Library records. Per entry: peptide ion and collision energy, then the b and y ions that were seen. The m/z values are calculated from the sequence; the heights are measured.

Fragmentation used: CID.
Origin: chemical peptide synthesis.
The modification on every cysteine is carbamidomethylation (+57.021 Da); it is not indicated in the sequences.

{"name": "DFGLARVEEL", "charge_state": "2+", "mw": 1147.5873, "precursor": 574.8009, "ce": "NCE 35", "peak_list": {"261.145": [12, "y2"], "263.103": [15, "b2"], "320.124": [36, "b3"], "323.182": [1, "y5++"], "380.211": [1, "b7++"], "390.187": [6, "y3"], "415.243": [2, "y7++"], "433.208": [30, "b4"], "443.753": [9, "y8++"], "489.255": [10, "y4"], "504.245": [14, "b5"], "509.254": [100, "b9++"], "517.287": [4, "y9++"], "645.357": [21, "y5"], "660.346": [14, "b6"], "716.394": [78, "y6"], "759.415": [23, "b7"], "829.478": [10, "y7"], "886.499": [51, "y8"], "888.457": [67, "b8"], "1017.500": [35, "b9"], "1033.568": [1, "y9"]}}

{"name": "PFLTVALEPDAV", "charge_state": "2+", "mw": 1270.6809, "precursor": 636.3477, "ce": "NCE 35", "peak_list": {"189.123": [1, "y2"], "304.150": [1, "y3"], "358.213": [1, "b3"], "401.203": [46, "y4"], "459.260": [3, "b4"], "530.246": [88, "y5"], "558.329": [17, "b5"], "629.366": [3, "b6"], "643.330": [1, "y6"], "714.367": [17, "y7"], "742.450": [100, "b7"], "813.435": [2, "y8"], "871.492": [62, "b8"], "914.483": [2, "y9"], "968.545": [1, "b9"], "1027.567": [1, "y10"], "1083.572": [3, "b10"], "1154.609": [8, "b11"]}}

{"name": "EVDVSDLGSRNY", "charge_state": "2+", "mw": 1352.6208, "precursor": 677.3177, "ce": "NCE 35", "peak_list": {"229.118": [4, "b2"], "296.124": [14, "y2"], "344.145": [8, "b3"], "443.214": [10, "b4"], "452.225": [17, "y3"], "456.215": [1, "y8++"], "505.749": [3, "y9++"], "529.759": [9, "b10++"], "530.246": [10, "b5"], "539.257": [26, "y4"], "563.262": [8, "y10++"], "586.781": [44, "b11++"], "596.279": [100, "y5"], "612.796": [3, "y11++"], "645.273": [13, "b6"], "709.363": [24, "y6"], "758.357": [29, "b7"], "815.378": [11, "b8"], "824.390": [26, "y7"], "902.410": [6, "b9"], "911.422": [78, "y8"], "1010.490": [10, "y9"], "1058.511": [37, "b10"], "1125.517": [26, "y10"], "1172.554": [4, "b11"]}}

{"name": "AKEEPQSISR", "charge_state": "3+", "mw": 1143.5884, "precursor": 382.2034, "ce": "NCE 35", "peak_list": {"165.095": [1, "b3++"], "175.119": [8, "y1"], "188.121": [2, "y3++"], "200.139": [8, "b2"], "231.637": [6, "y4++"], "262.151": [17, "y2"], "278.142": [4, "b5++"], "295.666": [6, "y5++"], "329.182": [3, "b3"], "342.172": [68, "b6++"], "344.193": [23, "y6++"], "375.235": [32, "y3"], "385.688": [1, "b7++"], "408.714": [2, "y7++"], "458.225": [17, "b4"], "462.267": [54, "y4"], "473.235": [100, "y8++"], "485.746": [19, "b9++"], "537.283": [8, "y9++"], "555.277": [2, "b5"], "590.326": [3, "y5"], "683.336": [6, "b6"], "687.378": [1, "y6"], "770.368": [1, "b7"], "883.452": [1, "b8"]}}

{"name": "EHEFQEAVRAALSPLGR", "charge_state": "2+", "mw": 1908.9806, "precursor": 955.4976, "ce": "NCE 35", "peak_list": {"345.224": [4, "y3"], "396.151": [6, "b3"], "442.277": [14, "y4"], "520.322": [6, "y10++"], "529.309": [15, "y5"], "543.220": [9, "b4"], "599.286": [12, "b10++"], "620.362": [8, "y12++"], "642.393": [18, "y6"], "671.278": [11, "b5"], "684.391": [11, "y13++"], "713.430": [32, "y7"], "734.863": [13, "b13++"], "757.926": [73, "y14++"], "783.389": [14, "b14++"], "784.468": [27, "y8"], "800.321": [30, "b6"], "822.447": [37, "y15++"], "839.931": [26, "b15++"], "868.442": [31, "b16++"], "871.358": [20, "b7"], "940.569": [100, "y9"], "970.427": [6, "b8"], "1039.637": [17, "y10"], "1110.674": [26, "y11"], "1126.528": [18, "b9"], "1197.565": [16, "b10"], "1239.717": [5, "y12"], "1268.602": [12, "b11"], "1381.686": [14, "b12"], "1468.718": [13, "b13"], "1514.844": [3, "y14"], "1643.886": [2, "y15"], "1678.855": [2, "b15"], "1735.876": [18, "b16"], "1780.945": [3, "y16"]}}

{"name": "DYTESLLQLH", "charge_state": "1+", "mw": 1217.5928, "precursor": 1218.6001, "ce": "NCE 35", "peak_list": {"380.145": [5, "b3"], "397.219": [8, "y3"], "509.188": [5, "b4"], "510.303": [16, "y4"], "596.220": [4, "b5"], "623.388": [9, "y5"], "709.304": [23, "b6"], "710.420": [21, "y6"], "822.388": [45, "b7"], "839.462": [6, "y7"], "940.510": [13, "y8"], "950.447": [32, "b8"], "1063.531": [100, "b9"], "1103.573": [40, "y9"]}}

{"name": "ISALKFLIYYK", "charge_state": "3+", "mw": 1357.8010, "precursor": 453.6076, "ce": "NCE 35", "peak_list": {"147.113": [1, "y1"], "201.123": [13, "b2"], "237.123": [1, "y3++"], "257.173": [1, "b5++"], "272.160": [1, "b3"], "293.665": [4, "y4++"], "310.176": [2, "y2"], "330.708": [1, "b6++"], "350.207": [1, "y5++"], "385.245": [2, "b4"], "387.250": [3, "b7++"], "423.742": [4, "y6++"], "443.792": [3, "b8++"], "473.239": [14, "y3"], "487.789": [5, "y7++"], "513.340": [2, "b5"], "525.323": [1, "b9++"], "544.331": [8, "y8++"], "579.850": [93, "y9++"], "586.324": [12, "y4"], "606.855": [1, "b10++"], "623.366": [100, "y10++"], "660.408": [3, "b6"], "699.408": [2, "y5"], "773.492": [6, "b7"], "846.476": [3, "y6"], "886.576": [1, "b8"], "974.571": [1, "y7"], "1049.639": [1, "b9"]}}

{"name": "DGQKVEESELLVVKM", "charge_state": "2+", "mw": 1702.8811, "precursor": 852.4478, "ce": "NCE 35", "peak_list": {"278.153": [10, "y2"], "301.114": [4, "b3"], "377.222": [12, "y3"], "393.685": [2, "b7++"], "416.254": [3, "y7++"], "429.209": [6, "b4"], "437.201": [3, "b8++"], "476.290": [10, "y4"], "524.291": [6, "y9++"], "528.278": [15, "b5"], "558.264": [20, "b10++"], "588.813": [5, "y10++"], "589.374": [11, "y5"], "614.806": [20, "b11++"], "638.347": [7, "y11++"], "657.320": [16, "b6"], "664.341": [23, "b12++"], "702.394": [39, "y12++"], "702.458": [39, "y6"], "713.875": [19, "b13++"], "766.424": [34, "y13++"], "777.922": [85, "b14++"], "786.363": [64, "b7"], "794.934": [100, "y14++"], "831.501": [37, "y7"], "873.395": [4, "b8"], "918.533": [14, "y8"], "1002.437": [15, "b9"], "1047.575": [13, "y9"], "1115.521": [21, "b10"], "1176.618": [39, "y10"], "1228.606": [21, "b11"], "1275.687": [23, "y11"], "1327.674": [37, "b12"], "1403.781": [3, "y12"], "1426.742": [37, "b13"], "1554.837": [1, "b14"]}}

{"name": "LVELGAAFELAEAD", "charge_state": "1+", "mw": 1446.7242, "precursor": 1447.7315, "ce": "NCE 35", "peak_list": {"518.246": [1, "y5"], "583.345": [2, "b6"], "654.382": [1, "b7"], "794.357": [3, "y7"], "801.451": [8, "b8"], "865.394": [2, "y8"], "930.493": [20, "b9"], "936.431": [1, "y9"], "993.452": [1, "y10"], "1043.577": [36, "b10"], "1106.536": [5, "y11"], "1114.614": [50, "b11"], "1235.579": [3, "y12"], "1243.657": [80, "b12"], "1314.694": [100, "b13"], "1334.647": [1, "y13"]}}

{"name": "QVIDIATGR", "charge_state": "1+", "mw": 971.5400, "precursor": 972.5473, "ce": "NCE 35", "peak_list": {"404.225": [4, "y4"], "456.245": [3, "b4"], "517.309": [100, "y5"], "569.329": [2, "b5"], "632.336": [5, "y6"], "640.366": [2, "b6"], "741.414": [2, "b7"], "745.420": [1, "y7"], "798.436": [4, "b8"], "844.489": [1, "y8"]}}

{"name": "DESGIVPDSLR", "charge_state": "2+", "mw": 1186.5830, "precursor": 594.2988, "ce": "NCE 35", "peak_list": {"175.119": [1, "y1"], "245.077": [8, "b2"], "288.203": [1, "y2"], "294.161": [1, "y5++"], "332.109": [5, "b3"], "375.235": [8, "y3"], "389.130": [6, "b4"], "400.237": [1, "y7++"], "472.264": [10, "y9++"], "490.262": [1, "y4"], "502.214": [50, "b5"], "536.785": [1, "y10++"], "587.315": [89, "y5"], "601.283": [13, "b6"], "686.383": [100, "y6"], "698.336": [1, "b7"], "799.467": [8, "y7"], "813.362": [1, "b8"], "856.489": [11, "y8"], "900.395": [1, "b9"], "943.521": [15, "y9"], "1013.479": [1, "b10"], "1072.563": [1, "y10"]}}